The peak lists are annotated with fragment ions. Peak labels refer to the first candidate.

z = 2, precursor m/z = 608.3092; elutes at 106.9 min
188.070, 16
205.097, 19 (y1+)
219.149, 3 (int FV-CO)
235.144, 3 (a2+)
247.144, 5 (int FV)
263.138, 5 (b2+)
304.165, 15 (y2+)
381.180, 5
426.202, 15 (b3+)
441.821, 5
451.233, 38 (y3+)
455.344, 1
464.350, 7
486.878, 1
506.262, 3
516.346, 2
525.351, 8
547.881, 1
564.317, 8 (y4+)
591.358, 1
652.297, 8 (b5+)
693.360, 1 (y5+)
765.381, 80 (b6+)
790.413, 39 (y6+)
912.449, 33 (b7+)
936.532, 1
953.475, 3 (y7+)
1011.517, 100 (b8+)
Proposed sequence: VYYPELFVW 0.99
Molecular formula: C64H82N10O14
Error: +2.2 ppm
Intensity explained: 88%
Bond coverage: 7 of 8
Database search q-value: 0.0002
Protein: Neuronal regeneration-related protein (NREP, Q16612)
Protein's organism: Homo sapiens
Precursor neutral mass: 1214.604 Da
Order not fixed by the main ion series: V1-Y2

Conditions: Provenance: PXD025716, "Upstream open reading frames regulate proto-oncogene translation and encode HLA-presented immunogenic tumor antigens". The sample was prepared from Homo sapiens. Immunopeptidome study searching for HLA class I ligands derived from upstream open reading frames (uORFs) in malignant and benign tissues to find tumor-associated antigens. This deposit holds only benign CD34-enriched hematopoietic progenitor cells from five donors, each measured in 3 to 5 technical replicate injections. Sample details: material: CD34-enriched hematopoietic progenitor cells from mobilized blood; clinical group: benign (no hematological malignancy); extract: HLA class I peptides (W6/32 immunoaffinity); method: nano-LC-MS/MS, Orbitrap Fusion Lumos, CID, positive. The analysis was done without digesting the sample with a protease. Precursor fragmentation: CID.